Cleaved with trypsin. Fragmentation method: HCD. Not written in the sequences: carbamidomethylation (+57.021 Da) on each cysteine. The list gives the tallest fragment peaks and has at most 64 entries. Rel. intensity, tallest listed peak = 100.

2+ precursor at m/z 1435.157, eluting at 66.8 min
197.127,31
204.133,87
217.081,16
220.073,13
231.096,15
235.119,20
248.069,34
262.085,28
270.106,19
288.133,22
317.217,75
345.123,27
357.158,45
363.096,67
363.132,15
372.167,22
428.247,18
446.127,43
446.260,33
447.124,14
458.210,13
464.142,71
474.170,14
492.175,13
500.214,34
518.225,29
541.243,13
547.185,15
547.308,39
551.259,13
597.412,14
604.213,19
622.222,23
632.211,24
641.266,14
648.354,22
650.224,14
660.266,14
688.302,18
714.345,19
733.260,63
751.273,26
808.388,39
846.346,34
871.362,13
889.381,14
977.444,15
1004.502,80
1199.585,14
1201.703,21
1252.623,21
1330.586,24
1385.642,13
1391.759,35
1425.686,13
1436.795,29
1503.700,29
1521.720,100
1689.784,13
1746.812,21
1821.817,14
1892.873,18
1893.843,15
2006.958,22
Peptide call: CSDTWTILFSHPGDFTPVCTTELGK - 99%
Modified residues: only the fixed ones | Calculated monoisotopic mass: 2868.3099 Da | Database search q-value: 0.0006 | Measured neutral mass: 2868.299 Da | Termini: one end was not made by the enzyme | Order not fixed by the main ion series: C1-S2, F9-H11, P12-D14, F15-T16, P17-V18, G24-K25
Peak assignments: 204.133 = y2 | 317.217 = y3 | 446.260 = y4 | 547.308 = y5 | 648.354 = y6 | 808.388 = y7 | 1004.502 = y9 | 1252.623 = y11 | 1521.720 = y14 | 1892.873 = y17 | 248.069 = b2 | 363.096 = b3 | 464.142 = b4 | 650.224 = b5 | 751.273 = b6 | 977.444 = b8 | 428.247 = y4-H2O | 1503.700 = y14-H2O | 446.127 = b4-H2O | 632.211 = b5-H2O | 733.260 = b6-H2O | 846.346 = b7-H2O | 1330.586 = b11-H2O | 220.073 = a2 | 197.127 = internal PV | 217.081 = internal DT | 231.096 = internal TE | 235.119 = internal HP | 262.085 = internal CT | 270.106 = internal PGD | 288.133 = internal TW | 345.123 = internal CTT-H2O | 357.158 = internal PVC | 363.132 = internal CTT | 372.167 = internal FSH | 492.175 = internal CTTE | 518.225 = internal PGDFT